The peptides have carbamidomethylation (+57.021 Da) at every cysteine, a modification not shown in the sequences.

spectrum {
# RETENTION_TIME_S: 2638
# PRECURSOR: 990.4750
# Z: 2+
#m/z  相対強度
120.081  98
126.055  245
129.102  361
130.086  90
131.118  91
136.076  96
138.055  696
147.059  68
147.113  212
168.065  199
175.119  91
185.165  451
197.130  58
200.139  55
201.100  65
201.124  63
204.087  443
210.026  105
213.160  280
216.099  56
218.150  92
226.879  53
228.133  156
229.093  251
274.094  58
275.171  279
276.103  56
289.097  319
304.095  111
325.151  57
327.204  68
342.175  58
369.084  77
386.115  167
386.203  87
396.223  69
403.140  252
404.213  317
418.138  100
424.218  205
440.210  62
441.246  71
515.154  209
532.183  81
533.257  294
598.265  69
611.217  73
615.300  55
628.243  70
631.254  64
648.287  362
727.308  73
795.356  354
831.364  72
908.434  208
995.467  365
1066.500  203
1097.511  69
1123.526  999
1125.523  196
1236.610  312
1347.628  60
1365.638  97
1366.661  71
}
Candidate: [Carbamyl]-VLNNMEIGASLFDEEGAK
Probability: 0.99
Mods: carbamylation on the N-terminus | Intensity explained: 50% | From protein: Phosphoglycerate kinase 2 (PGK2, P07205) | Residues: 247-264 | Measured neutral mass: 1978.935 Da | Residues whose order the peaks leave open: V1-E6
Fragment annotation:
ion	m/z
y11	1123.526
y9	995.467
y6	648.287
y1-H2O	129.102
y7	795.356
y4	404.213
y12	1236.610
y5	533.257
y3	275.171
NN internal	229.093
y1	147.113
y8	908.434
y10	1066.500
LN internal	228.133
immonium F	120.081
y2	218.150
y1-NH3	130.086
y4-H2O	386.203
b6-NH3	727.308
b5-NH3	598.265
NN-CO internal	201.100
y6-NH3	631.254
y2-NH3	201.124
LNN internal	342.175
GAS internal	216.099
y2-H2O	200.139

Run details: Sample: Homo sapiens. Sample details: material: ejaculated spermatozoa. Proteins were digested with trypsin. Fragmentation technique: HCD.